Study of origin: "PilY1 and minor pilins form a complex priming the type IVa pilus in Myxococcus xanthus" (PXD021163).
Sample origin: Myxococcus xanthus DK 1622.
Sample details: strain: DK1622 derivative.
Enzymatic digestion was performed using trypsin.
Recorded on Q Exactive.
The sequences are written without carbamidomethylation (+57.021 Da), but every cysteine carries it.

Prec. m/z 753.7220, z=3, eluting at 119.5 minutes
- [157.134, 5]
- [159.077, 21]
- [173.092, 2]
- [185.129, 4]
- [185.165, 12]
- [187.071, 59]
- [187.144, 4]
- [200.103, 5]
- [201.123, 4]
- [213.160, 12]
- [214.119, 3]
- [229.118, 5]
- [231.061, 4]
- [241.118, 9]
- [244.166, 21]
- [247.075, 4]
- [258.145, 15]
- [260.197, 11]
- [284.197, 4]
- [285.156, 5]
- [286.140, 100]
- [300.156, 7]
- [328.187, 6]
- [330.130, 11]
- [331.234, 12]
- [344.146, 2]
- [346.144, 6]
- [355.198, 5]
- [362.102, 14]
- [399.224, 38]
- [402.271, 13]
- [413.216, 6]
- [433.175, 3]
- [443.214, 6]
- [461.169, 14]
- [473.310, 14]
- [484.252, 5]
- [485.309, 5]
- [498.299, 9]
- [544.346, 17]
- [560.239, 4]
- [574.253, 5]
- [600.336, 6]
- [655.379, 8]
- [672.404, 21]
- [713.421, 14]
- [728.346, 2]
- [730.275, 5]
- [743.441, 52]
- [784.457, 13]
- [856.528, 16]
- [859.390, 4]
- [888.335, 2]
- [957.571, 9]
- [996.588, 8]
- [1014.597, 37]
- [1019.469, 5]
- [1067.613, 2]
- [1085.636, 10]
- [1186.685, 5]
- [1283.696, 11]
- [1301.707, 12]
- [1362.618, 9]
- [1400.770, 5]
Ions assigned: y2 +LK 260.197, y3 +A 331.234, y4 +A 402.271, y5 +A 473.310, y6 +A 544.346, y7 +Q 672.404, y8 +A 743.441, y9 +L 856.528, y10 +T 957.571, y11 +G 1014.597, y12 +A 1085.636, y13 +T 1186.685, y14 +D 1301.707, y15 +V 1400.770, b2 +DA 187.071, b3 +V 286.140, b4 +L 399.224, b7 +VDD 728.346, b8 +M 859.390, y7-NH3 655.379, y11-H2O 996.588, y12-H2O 1067.613, y14-H2O 1283.696, a2 159.077, a3 258.145, int. LA-CO 157.134, int. TA 173.092, int. LA 185.129, int. VL-CO 185.165, int. AQ 200.103, int. VL 213.160, int. AAA 214.119, int. DD 231.061, int. DM 247.075, int. AVL 284.197, int. AAAA 285.156, int. LVD 328.187, int. VDD 330.130, int. DMV 346.144, int. DDM 362.102, int. LVDD 443.214, int. VDDM 461.169
Sequence: DAVLVDDMVDTAGTLAQAAAALK
Certainty: 99%
Also possible: none found
Modified residues: none
Calculated monoisotopic mass: 2258.1464 Da
Bonds covered: 18 of 22
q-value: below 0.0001
Source protein: Ribose-phosphate pyrophosphokinase (prs, Q1D294)
Organism: Myxococcus xanthus
Stretches of unproven order: D1-A2, V5-D7, L22-K23